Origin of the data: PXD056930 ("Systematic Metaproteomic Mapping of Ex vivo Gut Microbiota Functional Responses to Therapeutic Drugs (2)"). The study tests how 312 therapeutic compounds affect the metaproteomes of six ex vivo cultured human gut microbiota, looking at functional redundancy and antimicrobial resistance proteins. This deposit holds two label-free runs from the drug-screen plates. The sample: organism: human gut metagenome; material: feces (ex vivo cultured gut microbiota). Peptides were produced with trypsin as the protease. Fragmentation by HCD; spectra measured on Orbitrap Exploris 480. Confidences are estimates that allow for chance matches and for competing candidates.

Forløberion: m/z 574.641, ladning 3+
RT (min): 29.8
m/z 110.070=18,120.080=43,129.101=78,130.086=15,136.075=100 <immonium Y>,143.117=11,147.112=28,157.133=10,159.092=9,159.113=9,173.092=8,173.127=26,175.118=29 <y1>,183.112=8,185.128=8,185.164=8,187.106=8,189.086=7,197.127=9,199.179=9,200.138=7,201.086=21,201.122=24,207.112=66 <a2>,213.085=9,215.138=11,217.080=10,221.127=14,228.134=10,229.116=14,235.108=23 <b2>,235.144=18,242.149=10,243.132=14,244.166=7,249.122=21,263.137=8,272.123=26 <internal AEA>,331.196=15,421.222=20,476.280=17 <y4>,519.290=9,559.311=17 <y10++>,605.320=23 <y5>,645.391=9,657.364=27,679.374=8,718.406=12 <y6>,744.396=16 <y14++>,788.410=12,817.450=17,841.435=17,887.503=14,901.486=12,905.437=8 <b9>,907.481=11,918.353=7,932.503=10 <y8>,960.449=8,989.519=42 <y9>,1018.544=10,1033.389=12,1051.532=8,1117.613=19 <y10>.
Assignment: AYAEAVKGDVLETSIR
Confidence: 0.99
Mods: none
Formula: C75H124N20O26
Share of listed intensity explained: 36%
Cleavages seen: 9 of 15
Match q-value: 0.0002